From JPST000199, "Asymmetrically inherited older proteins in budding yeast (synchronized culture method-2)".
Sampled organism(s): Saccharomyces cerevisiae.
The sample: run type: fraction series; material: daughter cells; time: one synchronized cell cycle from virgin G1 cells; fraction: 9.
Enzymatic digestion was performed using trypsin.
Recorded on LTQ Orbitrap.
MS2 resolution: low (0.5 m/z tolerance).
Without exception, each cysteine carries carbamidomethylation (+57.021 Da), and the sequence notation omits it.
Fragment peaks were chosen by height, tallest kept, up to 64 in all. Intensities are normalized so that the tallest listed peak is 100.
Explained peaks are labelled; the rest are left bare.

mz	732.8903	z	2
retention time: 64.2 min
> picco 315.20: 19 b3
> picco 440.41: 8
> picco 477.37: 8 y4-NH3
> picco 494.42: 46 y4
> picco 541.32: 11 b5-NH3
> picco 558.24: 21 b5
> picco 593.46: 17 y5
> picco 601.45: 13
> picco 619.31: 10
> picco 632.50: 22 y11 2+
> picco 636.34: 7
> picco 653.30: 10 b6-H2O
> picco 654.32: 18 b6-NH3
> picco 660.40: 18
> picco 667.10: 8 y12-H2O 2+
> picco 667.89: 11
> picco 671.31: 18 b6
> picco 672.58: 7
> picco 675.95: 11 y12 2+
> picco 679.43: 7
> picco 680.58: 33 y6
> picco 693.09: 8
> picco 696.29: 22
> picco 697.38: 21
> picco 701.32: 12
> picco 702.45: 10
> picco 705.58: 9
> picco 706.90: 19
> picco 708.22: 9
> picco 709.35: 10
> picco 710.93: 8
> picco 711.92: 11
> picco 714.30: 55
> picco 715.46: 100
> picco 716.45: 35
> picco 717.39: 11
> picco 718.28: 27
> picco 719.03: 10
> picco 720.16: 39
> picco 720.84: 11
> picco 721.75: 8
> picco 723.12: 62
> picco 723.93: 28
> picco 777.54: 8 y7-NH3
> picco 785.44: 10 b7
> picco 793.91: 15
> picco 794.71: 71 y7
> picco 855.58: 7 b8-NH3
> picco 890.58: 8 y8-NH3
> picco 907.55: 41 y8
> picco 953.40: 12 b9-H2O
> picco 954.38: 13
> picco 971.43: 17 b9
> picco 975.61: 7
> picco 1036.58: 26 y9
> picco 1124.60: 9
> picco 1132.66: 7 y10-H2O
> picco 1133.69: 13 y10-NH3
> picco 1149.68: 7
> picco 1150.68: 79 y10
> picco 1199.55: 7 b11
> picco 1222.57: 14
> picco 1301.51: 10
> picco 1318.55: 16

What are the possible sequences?
#1 NSINEINSVNNLK(+6.02), 0.99

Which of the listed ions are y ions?
y4, y5, y6, y7, y8, y9, y10, y11 and y12.